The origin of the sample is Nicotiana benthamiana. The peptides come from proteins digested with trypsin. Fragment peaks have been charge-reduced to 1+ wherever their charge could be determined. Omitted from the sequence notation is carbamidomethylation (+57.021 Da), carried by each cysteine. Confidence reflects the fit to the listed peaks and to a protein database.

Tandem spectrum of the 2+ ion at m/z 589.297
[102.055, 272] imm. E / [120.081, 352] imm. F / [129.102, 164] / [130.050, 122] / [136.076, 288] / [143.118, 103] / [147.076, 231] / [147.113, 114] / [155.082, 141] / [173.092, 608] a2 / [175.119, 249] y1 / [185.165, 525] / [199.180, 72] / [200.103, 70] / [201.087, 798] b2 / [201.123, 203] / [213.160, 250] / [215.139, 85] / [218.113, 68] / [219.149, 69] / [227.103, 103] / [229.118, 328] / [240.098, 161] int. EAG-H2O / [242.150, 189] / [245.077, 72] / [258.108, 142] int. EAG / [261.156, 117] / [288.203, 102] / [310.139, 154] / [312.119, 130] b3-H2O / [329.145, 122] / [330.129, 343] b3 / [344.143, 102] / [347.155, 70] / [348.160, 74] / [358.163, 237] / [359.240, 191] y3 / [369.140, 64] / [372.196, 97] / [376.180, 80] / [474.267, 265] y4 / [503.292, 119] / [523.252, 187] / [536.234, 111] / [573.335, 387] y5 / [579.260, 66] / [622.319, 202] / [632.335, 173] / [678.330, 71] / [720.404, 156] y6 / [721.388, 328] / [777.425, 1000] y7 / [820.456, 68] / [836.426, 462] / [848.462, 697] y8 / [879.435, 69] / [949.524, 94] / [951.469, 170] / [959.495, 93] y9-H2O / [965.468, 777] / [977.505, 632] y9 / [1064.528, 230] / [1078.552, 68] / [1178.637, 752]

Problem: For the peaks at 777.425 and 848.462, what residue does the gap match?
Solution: Measured gap 71.037 versus residue mass 71.037: a match to alanine (A).

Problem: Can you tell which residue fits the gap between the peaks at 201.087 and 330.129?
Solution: Gap 129.042: glutamate (E), residue mass 129.043.

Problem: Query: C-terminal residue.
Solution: The residue is arginine (R).

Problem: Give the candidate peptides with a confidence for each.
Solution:
* AEEAGFVDLAR (prob. 0.99)

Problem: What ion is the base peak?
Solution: The signal at m/z 777.425 corresponds to y7, namely the last 7 residues (GFVDLAR), charge 1+.

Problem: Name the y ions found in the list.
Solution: y1, y3, y4, y5, y6, y7, y8 and y9.

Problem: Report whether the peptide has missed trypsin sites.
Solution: It has none.

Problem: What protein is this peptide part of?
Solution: Uncharacterized protein LOC104242497 isoform X1 (LOC104242497, A0A1U7XV30, Nicotiana sylvestris), residues 1865 to 1875; number of other genes with the same peptide: 4.